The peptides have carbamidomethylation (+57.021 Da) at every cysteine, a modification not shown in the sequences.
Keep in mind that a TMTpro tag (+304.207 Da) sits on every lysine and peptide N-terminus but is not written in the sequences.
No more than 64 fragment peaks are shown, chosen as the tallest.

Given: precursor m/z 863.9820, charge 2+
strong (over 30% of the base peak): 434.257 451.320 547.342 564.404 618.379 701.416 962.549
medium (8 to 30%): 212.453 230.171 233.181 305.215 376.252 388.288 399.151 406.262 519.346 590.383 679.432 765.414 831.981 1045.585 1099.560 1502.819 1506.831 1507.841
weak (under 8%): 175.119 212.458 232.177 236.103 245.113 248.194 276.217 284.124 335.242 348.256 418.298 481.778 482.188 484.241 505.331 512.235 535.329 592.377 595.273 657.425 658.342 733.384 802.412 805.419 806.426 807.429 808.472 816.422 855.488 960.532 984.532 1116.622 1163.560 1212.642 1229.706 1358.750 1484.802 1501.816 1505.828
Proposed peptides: {"ELAM[Oxidation]PGEDLK": 0.99}
Modifications: oxidation on M4
Molecular formula: C63[13C]14H129N13[15N]4O24S
Precursor error: +1.5 ppm
Fragment matches:
ion	m/z
y1	451.320
y2	564.404
y3	679.432
y4	808.472
y6	962.549
y6 2+	481.778
b1	434.257
b2	547.342
b3	618.379
b4	765.414
b8	1163.560
y7-CH4SO	1045.585
y8-CH4SO	1116.622
y9-CH4SO	1229.706
b4-CH4SO	701.416
b6-CH4SO	855.488
b7-CH4SO	984.532
b8-CH4SO	1099.560
b9-CH4SO	1212.642
a1	406.262
a2	519.346
a3	590.383
precursor-CH4SO 2+	831.981
internal-PGE	284.124
internal-PGED	399.151
internal-PGEDL	512.235
cleaved tag	305.215

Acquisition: Taxon: Rattus norvegicus. Sample details: material: whole brain. The digest was prepared with trypsin. Spectra were acquired by HCD fragmentation; the instrument was Orbitrap Fusion.